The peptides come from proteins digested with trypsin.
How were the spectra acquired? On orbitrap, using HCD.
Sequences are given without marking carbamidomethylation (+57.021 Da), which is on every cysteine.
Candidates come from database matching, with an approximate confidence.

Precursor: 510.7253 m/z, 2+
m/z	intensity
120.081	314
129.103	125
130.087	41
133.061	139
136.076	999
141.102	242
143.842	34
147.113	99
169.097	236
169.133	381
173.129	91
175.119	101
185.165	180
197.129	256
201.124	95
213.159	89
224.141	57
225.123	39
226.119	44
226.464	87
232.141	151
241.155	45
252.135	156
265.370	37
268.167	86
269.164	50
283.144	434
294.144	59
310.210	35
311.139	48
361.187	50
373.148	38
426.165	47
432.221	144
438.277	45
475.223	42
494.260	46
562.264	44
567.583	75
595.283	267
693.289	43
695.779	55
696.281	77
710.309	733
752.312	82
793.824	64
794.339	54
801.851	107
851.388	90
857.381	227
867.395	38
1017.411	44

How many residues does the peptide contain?
Length: 8 residues.

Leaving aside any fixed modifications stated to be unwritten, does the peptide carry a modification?
No, there is none to report.

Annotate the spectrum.
175.119 y1 +R
232.141 y2 +G
361.187 y3 +E
432.221 y4 +A
595.283 y5 +Y
710.309 y6 +D
857.381 y7 +F
311.139 b2 +YF
426.165 b3 +D
693.289 y6-NH3
283.144 a2
120.081 F immonium
136.076 Y immonium

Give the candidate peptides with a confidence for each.
YFDYAEGR
Probability: 0.99